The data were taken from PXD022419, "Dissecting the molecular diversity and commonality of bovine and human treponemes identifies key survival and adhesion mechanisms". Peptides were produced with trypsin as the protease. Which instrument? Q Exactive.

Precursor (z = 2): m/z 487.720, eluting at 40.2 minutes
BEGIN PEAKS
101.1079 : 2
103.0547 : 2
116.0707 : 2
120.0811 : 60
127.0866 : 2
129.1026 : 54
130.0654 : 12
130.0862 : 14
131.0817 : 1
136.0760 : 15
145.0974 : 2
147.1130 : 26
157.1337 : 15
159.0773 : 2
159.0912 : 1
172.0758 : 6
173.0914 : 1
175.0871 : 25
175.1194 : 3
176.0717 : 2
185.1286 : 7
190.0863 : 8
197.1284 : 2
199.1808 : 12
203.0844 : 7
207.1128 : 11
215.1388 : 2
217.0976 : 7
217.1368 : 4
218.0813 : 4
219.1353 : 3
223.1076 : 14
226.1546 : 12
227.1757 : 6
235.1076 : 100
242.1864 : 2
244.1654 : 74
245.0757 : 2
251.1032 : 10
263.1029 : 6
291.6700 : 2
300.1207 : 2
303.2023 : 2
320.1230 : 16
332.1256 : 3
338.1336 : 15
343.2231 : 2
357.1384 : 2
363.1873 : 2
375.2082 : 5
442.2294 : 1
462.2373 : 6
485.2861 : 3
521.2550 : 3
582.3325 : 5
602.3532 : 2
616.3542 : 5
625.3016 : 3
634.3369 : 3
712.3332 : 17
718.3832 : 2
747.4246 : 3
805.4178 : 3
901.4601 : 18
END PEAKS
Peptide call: DFSYSMPK 99%
PTMs: none; Elemental formula: C44H63N9O14S; Theoretical neutral mass: 973.4215 Da; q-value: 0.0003; Residues the ladder does not order: D1-F2
Labelled peaks: 235.11: a2 | 244.17: y2 | 120.08: immonium F | 129.10: y1-18 | 147.11: y1 | 712.33: y6 | 320.12: internal SYS-18 | 136.08: immonium Y | 338.13: internal SYS | 223.11: y4-17^2 | 130.09: y1-17 | 226.15: y2-18 | 251.10: internal SY | 462.24: y4 | 263.10: b2 | 375.21: y3 | 332.13: b3-18 | 625.30: y5 | 101.11: immonium K